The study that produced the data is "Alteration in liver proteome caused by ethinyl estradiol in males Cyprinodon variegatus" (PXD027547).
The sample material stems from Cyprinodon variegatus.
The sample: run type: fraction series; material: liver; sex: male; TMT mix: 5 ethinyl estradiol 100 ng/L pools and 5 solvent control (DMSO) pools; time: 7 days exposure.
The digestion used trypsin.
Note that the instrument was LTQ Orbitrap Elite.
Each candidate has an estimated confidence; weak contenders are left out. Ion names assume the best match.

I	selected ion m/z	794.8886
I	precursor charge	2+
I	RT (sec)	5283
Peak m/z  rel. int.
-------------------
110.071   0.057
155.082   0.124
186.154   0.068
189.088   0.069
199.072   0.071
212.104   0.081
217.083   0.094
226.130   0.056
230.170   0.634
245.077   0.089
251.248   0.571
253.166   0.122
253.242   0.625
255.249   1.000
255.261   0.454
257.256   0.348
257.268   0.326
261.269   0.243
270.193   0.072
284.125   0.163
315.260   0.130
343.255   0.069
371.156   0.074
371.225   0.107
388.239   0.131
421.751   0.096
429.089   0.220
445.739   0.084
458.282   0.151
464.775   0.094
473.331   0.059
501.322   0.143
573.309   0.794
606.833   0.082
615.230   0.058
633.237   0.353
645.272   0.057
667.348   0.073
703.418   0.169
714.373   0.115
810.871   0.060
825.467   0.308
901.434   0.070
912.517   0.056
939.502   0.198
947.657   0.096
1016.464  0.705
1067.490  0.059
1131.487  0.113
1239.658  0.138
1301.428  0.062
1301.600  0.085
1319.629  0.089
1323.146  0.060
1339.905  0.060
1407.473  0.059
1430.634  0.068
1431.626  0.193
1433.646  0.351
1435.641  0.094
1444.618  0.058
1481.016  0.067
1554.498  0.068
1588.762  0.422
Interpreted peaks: 633.237 -> y6; 1016.464 -> y9 +IRN; 1131.487 -> y10 +D; 343.255 -> b1 +(tmt)-I; 458.282 -> b2 +D; 573.309 -> b3 +D; 1239.658 -> b9; 245.077 -> y2-H2O; 615.230 -> y6-H2O; 825.467 -> b5-NH3; 939.502 -> b6-NH3; 315.260 -> a1; 1588.762 -> prec; 284.125 -> internal PGE; 371.156 -> internal PGES; 230.170 -> intact tag
Best hit: (tmt)-IDDIRNPGESED (90%)
Modified residues: a TMT 6/10/11-plex tag on the N-terminus
Elemental formula: C62[13C]4H106N17[15N]O27
Calculated monoisotopic mass: 1587.7579 Da
Error: +3.0 ppm
Matched intensity: 37%
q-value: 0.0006
Source protein: T-complex protein 1 subunit epsilon (A0A3Q2CIH6)
Location: 530-541
Taxon: Cyprinodon variegatus